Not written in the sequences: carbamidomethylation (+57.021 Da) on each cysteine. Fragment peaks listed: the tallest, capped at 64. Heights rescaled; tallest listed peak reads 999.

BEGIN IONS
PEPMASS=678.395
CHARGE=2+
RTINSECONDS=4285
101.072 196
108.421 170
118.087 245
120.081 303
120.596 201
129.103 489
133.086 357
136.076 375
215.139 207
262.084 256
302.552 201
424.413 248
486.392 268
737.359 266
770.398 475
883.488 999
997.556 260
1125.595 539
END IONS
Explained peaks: 118.087 is y1 +V; 770.398 is b8; 883.488 is b9 +L; 1125.595 is b11 +IE
Peptide candidates: {"KGDGALEVLIELV": "very likely"}
PTMs: none
Formula: C61H106N14O20
Theoretical neutral mass: 1354.7708 Da
Bonds covered: 4 of 12
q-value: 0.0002
Precursor neutral mass: 1354.775 Da
Order not fixed by the main ion series: K1-V8, I10-E11

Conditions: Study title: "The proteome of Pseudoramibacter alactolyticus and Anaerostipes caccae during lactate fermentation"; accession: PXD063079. The study covers Anaerostipes caccae and Pseudoramibacter alactolyticus. Sample details: material: cells; time: mid-exponential phase. Cleavage enzyme: trypsin. Spectra were recorded on Q Exactive using HCD fragmentation.